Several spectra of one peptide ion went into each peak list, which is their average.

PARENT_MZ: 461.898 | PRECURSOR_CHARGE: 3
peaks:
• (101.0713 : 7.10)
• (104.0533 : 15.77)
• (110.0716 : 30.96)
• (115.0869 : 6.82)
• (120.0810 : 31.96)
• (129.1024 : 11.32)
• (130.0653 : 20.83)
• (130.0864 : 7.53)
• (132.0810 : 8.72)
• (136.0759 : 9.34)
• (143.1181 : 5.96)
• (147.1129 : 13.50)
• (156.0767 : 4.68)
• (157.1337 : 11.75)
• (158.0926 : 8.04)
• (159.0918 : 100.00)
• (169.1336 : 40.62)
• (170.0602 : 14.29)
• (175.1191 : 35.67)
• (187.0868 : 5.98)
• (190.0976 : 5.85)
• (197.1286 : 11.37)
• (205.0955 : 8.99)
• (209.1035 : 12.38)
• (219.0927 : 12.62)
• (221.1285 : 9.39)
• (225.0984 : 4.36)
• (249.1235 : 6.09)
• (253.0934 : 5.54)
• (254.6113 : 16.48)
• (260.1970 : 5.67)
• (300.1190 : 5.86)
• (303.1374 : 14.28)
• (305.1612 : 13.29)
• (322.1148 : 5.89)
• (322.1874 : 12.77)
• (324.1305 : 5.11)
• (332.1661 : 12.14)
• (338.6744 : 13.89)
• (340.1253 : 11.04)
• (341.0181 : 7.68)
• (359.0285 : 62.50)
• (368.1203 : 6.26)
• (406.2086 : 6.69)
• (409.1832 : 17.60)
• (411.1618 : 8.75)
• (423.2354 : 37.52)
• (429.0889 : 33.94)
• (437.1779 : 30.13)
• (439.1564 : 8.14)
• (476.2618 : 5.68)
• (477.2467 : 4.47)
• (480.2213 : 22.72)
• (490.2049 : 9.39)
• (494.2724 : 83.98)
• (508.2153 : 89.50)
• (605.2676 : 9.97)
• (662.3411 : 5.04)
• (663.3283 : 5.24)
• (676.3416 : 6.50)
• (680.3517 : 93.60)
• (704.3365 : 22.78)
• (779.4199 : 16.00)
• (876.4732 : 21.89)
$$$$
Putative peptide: PSDHAPVWATFR
Assignment confidence: 0.99
Modified residues: none
Bonds covered: 9 of 11
Protein match: Exodeoxyribonuclease III (xthA, P09030)
Labelled peaks:
159.0918	Imm-W
680.3517	y5
508.2153	b5
494.2724	y4
169.1336	internal-PV-CO
423.2354	y3
175.1191	y1
120.0810	Imm-F
110.0716	Imm-H
437.1779	b4
704.3365	b7
480.2213	a5
876.4732	y7
409.1832	a4
254.6113	b5++
779.4199	y6
303.1374	b6++
305.1612	y2-NH3
322.1874	y2
219.0927	b4++
209.1035	internal-HA
332.1661	y5-NH3++
197.1286	internal-PV
340.1253	internal-SDH
605.2676	b6
221.1285	internal-TF-CO
490.2049	b5-H2O
411.1618	internal-SDHA
158.0926	y1-NH3
406.2086	y3-NH3
676.3416	a7
249.1235	internal-TF
322.1148	internal-SDH-H2O
300.1190	b3
476.2618	y4-H2O
253.0934	internal-DH
663.3283	y5-NH3
324.1305	internal-DHA
662.3411	y5-H2O
477.2467	y4-NH3
225.0984	internal-DH-CO

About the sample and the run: Species: Escherichia coli. Precursors were fragmented using HCD.